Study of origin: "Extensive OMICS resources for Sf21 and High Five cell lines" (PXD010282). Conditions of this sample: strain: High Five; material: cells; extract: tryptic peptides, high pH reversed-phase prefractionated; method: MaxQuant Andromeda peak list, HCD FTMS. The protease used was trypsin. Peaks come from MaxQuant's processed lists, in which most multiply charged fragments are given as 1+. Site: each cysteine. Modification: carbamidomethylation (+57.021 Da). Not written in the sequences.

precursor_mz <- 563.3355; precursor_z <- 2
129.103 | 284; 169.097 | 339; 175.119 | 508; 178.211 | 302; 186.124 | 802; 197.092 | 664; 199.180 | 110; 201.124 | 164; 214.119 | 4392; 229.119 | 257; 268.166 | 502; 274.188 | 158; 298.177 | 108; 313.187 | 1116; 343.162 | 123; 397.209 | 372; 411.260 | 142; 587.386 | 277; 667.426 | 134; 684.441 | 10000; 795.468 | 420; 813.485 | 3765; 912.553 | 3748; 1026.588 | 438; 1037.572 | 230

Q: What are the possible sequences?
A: VNVEPTVIVR - almost certain

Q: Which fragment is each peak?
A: 175.12 -> y1, 186.12 -> a2, 197.09 -> b2-NH3, 201.12 -> TV internal, 214.12 -> b2, 229.12 -> VE internal, 274.19 -> y2, 298.18 -> PTV internal, 313.19 -> b3, 343.16 -> NVE internal, 411.26 -> PTVI internal, 587.39 -> y5, 684.44 -> y6, 795.47 -> y7-H2O, 813.49 -> y7, 912.55 -> y8, 1026.59 -> y9

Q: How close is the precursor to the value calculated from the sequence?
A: Taking 563.3350 as the calculated m/z, the error equals +1.0 ppm.

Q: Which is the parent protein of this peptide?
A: Sex-regulated protein janus-A (LOC113496671, A0A7E5VUE7, Trichoplusia ni), residues 61 to 70.

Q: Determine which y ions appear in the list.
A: y1, y2, y5, y6, y7, y8 and y9.

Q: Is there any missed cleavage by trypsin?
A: None present.